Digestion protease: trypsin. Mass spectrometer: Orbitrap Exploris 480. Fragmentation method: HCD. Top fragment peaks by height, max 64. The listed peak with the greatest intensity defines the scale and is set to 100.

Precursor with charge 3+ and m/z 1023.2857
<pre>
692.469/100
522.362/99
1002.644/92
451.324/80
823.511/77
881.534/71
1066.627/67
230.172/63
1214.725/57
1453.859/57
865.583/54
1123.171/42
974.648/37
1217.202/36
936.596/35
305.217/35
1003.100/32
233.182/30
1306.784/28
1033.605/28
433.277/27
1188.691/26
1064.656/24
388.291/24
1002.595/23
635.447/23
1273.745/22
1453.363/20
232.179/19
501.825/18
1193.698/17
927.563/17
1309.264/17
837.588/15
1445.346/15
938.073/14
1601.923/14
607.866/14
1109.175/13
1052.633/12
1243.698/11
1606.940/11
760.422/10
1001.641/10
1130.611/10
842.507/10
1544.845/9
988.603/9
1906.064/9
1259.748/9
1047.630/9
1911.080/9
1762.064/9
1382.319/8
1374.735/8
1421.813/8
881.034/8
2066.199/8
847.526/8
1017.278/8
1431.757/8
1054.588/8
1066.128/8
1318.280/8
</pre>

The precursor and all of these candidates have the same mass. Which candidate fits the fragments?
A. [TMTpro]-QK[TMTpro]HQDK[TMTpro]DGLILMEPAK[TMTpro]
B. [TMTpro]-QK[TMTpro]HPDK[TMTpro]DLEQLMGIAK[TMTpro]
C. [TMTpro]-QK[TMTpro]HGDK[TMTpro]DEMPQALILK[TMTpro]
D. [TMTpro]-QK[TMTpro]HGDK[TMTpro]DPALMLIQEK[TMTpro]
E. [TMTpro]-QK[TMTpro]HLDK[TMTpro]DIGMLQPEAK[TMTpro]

B fits best.

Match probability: 0.99
Fragment assignments:
- 451.324: y1
- 522.362: y2
- 635.447: y3
- 692.469: y4
- 823.511: y5
- 936.596: y6
- 1064.656: y7
- 1193.698: y8
- 1306.784: y9
- 1421.813: y10
- 927.563: y11^2
- 2066.199: y13
- 1033.605: y13^2
- 1318.280: y15^2
- 433.277: b1
- 865.583: b2
- 1002.644: b3
- 501.825: b3^2
- 1214.725: b5
- 607.866: b5^2
- 1762.064: b7
- 881.534: b7^2
- 938.073: b8^2
- 1002.595: b9^2
- 1066.627: b10^2
- 1123.171: b11^2
- 1188.691: b12^2
- 1217.202: b13^2
- 1273.745: b14^2
- 1309.264: b15^2
- 1047.630: y7-17
- 837.588: a2
- 974.648: a3
- 1017.278: prec-18^3
- 760.422: int. PDK[TMTpro]D
- 305.217: cleaved tag
- 1003.100: b9^2 M+1